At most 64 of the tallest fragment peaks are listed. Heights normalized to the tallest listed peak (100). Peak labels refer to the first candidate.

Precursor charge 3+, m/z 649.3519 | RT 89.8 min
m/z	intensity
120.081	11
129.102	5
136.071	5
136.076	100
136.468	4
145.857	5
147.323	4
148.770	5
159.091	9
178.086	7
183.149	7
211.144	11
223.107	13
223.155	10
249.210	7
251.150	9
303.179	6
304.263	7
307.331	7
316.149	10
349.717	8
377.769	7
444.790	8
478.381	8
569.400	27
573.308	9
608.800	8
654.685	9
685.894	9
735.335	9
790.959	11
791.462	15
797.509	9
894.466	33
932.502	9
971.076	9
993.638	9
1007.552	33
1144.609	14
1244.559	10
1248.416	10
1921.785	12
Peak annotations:
y2	303.179
y7	894.466
y8	1007.552
y9	1144.609
y11++	685.894
y13++	790.959
a2	223.107
int PI-CO	183.149
int PI	211.144
int IH-CO	223.155
int IH	251.150
int SEV	316.149
Imm-Y	136.076
y13++ isotope	791.462
ID: YSDPILIHIYSEVLQR (90%)
Modified residues: none | Molecular formula: C90H140N22O26 | Calculated monoisotopic mass: 1945.0309 Da | Explained intensity: 54% | Bond coverage: 6 of 15 | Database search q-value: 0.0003 | Organism: Candidatus Thiodictyon | Order not fixed by the main ion series: Y1-D3, P4-I5, Y10-L14, Q15-R16

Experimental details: The sample was obtained from Candidatus Thiodictyon syntrophicum str. Cad16. Purple sulfur bacterium str. Cad16T cultures were incubated in dialysis bags in the Lake Cadagno chemocline for three months. Samples were taken during day (light) and night (dark) to compare the proteome by label-free quantitative proteomics. Cell pellets lysed in sodium deoxycholate, sonicated, digested with iST kit; nanoLC C18 column, Q Exactive DDA, label-free quantification with MaxQuant. Cleaved with trypsin. How were the spectra acquired? On Q Exactive, using HCD.